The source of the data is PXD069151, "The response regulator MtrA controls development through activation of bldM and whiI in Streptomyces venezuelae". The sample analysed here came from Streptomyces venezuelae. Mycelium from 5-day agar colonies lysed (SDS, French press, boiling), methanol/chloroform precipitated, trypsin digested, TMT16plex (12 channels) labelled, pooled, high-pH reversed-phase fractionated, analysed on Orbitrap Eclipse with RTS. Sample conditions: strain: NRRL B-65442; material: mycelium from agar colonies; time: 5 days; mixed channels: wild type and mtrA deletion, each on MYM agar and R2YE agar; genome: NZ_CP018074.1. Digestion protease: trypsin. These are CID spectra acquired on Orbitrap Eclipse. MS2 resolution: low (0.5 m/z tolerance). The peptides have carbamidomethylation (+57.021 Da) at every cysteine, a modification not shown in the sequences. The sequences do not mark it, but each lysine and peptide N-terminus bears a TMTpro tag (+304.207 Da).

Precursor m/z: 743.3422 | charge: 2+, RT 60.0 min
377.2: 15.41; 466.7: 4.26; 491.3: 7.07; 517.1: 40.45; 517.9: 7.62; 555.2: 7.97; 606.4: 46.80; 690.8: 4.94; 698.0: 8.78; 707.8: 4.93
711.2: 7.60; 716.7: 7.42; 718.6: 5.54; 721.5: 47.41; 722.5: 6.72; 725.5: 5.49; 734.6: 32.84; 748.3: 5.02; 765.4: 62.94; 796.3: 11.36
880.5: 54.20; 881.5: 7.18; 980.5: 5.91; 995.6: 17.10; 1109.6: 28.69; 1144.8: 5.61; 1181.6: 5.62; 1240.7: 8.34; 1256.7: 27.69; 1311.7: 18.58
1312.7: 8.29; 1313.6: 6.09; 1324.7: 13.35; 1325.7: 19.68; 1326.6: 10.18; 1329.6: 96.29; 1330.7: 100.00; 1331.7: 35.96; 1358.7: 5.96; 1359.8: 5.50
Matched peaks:
y(3) 377.2
b(1) 491.3
b(2) 606.4
b(3) 721.5
b(3) 13C 722.5
p-H2O 2+ 734.6
y(6)-NH3 748.3
y(6) 765.4
y(7) 880.5
b(4) 881.5
b(5) 980.5
y(8) 995.6
b(6) 1109.6
b(7) 1240.7
b(8) 1311.7
b(8) 13C 1312.7
Plausible peptides:
* WDDCVEMAR | 0.99
Mods: only the fixed ones | Formula: C56[13C]7H97N15[15N]2O20S2 | Calculated mass: 1484.6713 Da | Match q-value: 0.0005 | From protein: Methionine synthase (metH, A0A5P2B8V5)